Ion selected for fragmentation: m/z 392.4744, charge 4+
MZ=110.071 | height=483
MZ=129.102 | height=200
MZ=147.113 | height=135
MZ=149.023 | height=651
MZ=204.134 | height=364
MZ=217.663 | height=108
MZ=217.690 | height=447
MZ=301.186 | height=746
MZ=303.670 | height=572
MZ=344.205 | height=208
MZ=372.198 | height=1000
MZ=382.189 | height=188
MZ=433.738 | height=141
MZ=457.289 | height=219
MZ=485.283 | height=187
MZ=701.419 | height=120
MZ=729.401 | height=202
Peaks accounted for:
147.113  y1
204.134  y2
301.186  y3
701.419  y7
372.198  b4
485.283  b5
729.401  b7
433.738  b8++
129.102  y1-H2O
344.205  a4
457.289  a5
382.189  internal-LMH
110.071  imm H
Proposed peptides:
1. RASGILMHISSLPGK (confident)
PTMs: none | Share of listed intensity explained: 70% | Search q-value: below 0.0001 | From protein: 4-alpha-glucanotransferase (malQ, A0AAX1K2T7) | Protein positions: 4-18 | Organism: Streptococcus mutans | Observed mass: 1565.868 Da

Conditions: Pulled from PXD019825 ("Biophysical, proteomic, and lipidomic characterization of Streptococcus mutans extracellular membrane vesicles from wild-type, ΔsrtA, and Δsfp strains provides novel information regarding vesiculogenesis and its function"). Source organism: Streptococcus mutans serotype C. The sample: material: cytoplasmic membrane; medium: Terleckyj defined medium; genotype: wild type. The protein sample was treated with trypsin for digestion. Note that the instrument was Q Exactive HF.